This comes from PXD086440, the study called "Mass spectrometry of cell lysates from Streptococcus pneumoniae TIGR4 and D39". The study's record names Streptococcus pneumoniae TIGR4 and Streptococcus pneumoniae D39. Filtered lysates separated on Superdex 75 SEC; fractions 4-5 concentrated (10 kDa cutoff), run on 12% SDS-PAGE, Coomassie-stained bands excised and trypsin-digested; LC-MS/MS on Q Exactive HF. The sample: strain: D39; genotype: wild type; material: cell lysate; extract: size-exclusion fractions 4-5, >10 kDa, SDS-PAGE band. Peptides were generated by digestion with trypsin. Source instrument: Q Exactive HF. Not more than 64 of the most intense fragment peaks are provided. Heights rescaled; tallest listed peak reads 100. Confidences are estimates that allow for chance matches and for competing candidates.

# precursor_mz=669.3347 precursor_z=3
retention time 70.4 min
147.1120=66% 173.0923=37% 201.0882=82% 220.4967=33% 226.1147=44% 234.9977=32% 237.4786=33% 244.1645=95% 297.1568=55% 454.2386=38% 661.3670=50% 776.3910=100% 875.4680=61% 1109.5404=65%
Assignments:
147.1120 y1+
661.3670 y7+
776.3910 y8+
875.4680 y9+
201.0882 b2+
173.0923 a2+
297.1568 internal-PQA
Possible identities:
1. AEEAGITPQAYVDGMAVGVK | probable
Calculated monoisotopic mass: 2004.9826 Da | Precursor error: -0.2 ppm | Bonds covered: 5 of 19 | From protein: Methionine--tRNA ligase (metG, P67580) | Protein positions: 61-80 | Observed mass: 2004.982 Da